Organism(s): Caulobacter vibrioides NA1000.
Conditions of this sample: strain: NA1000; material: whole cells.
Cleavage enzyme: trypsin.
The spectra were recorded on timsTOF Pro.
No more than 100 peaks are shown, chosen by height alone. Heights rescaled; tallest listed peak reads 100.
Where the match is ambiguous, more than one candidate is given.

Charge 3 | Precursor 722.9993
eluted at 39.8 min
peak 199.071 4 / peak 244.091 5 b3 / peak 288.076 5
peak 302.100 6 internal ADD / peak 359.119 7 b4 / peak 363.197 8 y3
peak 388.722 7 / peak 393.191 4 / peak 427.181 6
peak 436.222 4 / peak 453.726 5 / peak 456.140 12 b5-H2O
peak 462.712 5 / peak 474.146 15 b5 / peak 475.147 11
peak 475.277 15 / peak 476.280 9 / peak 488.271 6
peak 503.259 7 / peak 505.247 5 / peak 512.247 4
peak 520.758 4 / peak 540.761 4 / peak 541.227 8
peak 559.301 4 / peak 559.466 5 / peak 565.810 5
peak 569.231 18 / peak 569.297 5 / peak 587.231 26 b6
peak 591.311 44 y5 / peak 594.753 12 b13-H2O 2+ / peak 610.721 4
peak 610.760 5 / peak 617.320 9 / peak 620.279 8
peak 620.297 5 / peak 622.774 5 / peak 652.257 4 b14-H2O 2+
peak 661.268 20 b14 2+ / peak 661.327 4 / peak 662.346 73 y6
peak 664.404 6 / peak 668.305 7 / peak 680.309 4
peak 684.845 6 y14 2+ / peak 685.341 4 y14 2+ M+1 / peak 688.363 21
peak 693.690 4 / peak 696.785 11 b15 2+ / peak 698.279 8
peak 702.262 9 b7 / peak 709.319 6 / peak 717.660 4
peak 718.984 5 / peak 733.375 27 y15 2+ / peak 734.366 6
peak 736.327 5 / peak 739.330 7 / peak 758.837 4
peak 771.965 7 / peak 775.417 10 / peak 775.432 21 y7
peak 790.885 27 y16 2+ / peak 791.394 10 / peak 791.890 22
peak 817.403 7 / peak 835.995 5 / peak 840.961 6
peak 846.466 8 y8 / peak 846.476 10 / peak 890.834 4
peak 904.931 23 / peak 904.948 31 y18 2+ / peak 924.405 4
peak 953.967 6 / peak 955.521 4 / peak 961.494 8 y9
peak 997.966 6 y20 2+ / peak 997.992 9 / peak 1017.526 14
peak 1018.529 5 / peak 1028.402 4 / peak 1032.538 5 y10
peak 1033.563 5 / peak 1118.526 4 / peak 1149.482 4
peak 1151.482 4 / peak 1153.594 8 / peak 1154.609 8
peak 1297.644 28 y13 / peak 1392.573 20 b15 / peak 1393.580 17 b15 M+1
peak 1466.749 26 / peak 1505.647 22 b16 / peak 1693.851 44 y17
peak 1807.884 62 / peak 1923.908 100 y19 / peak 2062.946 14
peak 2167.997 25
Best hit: DGADDLDPAHGAADALADLSTR - secure
Calculated monoisotopic mass: 2165.9825 Da
Precursor error: -3.0 ppm
Protein: HAD family hydrolase (CCNA_02548, A0A0H3CA24)
Taxon: Caulobacter vibrioides
Precursor neutral mass: 2165.976 Da
Residues whose order the peaks leave open: D1-G2, H10-A12, D18-L19, S20-R22